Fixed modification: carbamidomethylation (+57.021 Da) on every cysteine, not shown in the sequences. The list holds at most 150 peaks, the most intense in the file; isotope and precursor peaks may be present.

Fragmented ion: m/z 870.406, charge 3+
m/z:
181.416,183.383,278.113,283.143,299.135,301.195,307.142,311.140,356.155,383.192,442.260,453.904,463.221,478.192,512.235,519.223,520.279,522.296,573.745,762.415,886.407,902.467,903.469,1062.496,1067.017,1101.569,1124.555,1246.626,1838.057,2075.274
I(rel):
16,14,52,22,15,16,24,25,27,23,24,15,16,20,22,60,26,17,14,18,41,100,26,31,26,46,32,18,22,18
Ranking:
1. YGGAEPGDRTMLDALCPAVDELMK (highly likely, 90%)
Molecular formula: C110H177N29O38S3
Calculated monoisotopic mass: 2608.1971 Da
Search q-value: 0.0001
Protein match: Triokinase/FMN cyclase (TKFC, A0A671VJH6)
Residues: 490-513
Protein's organism: Sparus aurata
Assigned peaks:
278.113  b3
383.192  PAVD internal
478.192  b5
512.235  PAVDE internal
520.279  y4
902.467  y8
903.469  y8 isotope
1062.496  y9
1246.626  y11

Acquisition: Species sampled: Sparus aurata. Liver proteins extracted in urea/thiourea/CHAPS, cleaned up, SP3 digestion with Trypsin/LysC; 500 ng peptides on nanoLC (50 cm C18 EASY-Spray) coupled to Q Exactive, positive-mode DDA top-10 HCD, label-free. Sample details: material: liver; trial: net handling; time: 45 days. Digestion: trypsin. Source instrument: Q Exactive.